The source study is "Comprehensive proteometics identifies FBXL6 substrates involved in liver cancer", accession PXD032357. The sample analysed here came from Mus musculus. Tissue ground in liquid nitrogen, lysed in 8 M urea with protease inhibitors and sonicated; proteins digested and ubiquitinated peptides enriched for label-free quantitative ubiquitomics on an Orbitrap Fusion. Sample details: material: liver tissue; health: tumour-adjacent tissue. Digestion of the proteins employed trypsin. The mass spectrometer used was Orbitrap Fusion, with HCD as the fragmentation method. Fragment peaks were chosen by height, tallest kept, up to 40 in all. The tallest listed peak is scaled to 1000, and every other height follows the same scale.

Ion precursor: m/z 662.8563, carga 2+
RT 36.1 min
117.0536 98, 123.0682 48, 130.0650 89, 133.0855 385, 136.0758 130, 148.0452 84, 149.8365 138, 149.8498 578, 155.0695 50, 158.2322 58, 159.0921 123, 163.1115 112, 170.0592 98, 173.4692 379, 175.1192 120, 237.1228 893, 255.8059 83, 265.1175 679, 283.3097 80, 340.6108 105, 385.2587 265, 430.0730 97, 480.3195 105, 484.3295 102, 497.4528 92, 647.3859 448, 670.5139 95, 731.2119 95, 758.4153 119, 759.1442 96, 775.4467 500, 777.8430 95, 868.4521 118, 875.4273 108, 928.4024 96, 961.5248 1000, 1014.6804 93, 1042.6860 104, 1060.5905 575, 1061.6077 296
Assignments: [(175.1192, "y1+"), (385.2587, "y3+"), (484.3295, "y4+"), (647.3859, "y5+"), (775.4467, "y6+"), (961.5248, "y7+"), (1060.5905, "y8+"), (265.1175, "b2+"), (758.4153, "y6-NH3+"), (237.1228, "a2+"), (136.0758, "Y immonium"), (159.0921, "W immonium")]
Peptide matches:
  TYVWQYVPIR - 0.99
Monoisotopic mass: 1323.6976 Da | Precursor error: +0.4 ppm | Cleavages seen: 7 of 9 | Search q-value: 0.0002 | Protein: Dehydrogenase/reductase 7 like 1 (Dhrs7l, A0A140LIS8) | Taxon: Mus musculus | Order taken from the database: T1-Y2, P8-I9